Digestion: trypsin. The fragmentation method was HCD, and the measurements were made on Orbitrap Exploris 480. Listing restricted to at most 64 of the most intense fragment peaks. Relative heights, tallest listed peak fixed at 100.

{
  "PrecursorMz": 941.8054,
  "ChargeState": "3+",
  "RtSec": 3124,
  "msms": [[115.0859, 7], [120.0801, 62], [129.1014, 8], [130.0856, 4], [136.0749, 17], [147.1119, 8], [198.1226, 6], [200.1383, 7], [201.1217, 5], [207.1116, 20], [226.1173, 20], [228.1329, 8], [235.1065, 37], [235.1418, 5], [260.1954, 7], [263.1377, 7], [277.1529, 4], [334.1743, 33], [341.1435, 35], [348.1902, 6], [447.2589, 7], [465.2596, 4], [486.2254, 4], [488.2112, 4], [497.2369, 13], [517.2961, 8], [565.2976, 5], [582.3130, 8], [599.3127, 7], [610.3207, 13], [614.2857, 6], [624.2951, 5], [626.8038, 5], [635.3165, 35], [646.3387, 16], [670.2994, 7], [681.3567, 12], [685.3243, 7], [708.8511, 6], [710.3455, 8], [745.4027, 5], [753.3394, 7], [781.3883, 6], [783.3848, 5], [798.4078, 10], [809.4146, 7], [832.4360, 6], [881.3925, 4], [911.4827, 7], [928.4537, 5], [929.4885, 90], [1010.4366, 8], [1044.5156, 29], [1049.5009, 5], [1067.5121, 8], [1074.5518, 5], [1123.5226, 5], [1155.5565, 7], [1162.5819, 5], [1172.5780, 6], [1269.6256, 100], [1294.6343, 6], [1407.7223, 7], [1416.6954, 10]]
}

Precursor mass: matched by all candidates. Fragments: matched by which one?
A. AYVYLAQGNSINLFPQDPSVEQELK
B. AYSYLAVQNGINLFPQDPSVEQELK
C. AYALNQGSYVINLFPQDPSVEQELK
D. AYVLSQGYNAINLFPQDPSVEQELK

A, which is AYVYLAQGNSINLFPQDPSVEQELK. Matches among the b and y ions: 22 for A, 18 for B, 18 for C and 20 for D.

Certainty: confident
Ions assigned:
120.0801	imm. F
129.1014	y1-H2O
130.0856	y1-NH3
136.0749	imm. Y
147.1119	y1
198.1226	internal-PQ-CO
200.1383	internal-IN-CO
201.1217	internal-SI
207.1116	a2
226.1173	internal-PQ
228.1329	internal-IN
235.1065	b2
235.1418	internal-YV-CO
260.1954	y2
263.1377	internal-YV
277.1529	internal-YL
334.1743	b3
341.1435	internal-PQD
348.1902	internal-YLA
447.2589	internal-VYLA
488.2112	internal-FPQD
497.2369	b4
517.2961	y4
610.3207	b5
624.2951	internal-PQDPSV
626.8038	y11-NH3^2+
635.3165	y11^2+
646.3387	y5
670.2994	internal-PSVEQE
681.3567	b6
708.8511	y12^2+
745.4027	y6
809.4146	b7
832.4360	y7
911.4827	y8-H2O
929.4885	y8
1044.5156	y9
1049.5009	b10-H2O
1067.5121	b10
1155.5565	y10-NH3
1162.5819	b11-H2O
1172.5780	y10
1269.6256	y11
1294.6343	b12
1407.7223	b13
1416.6954	y12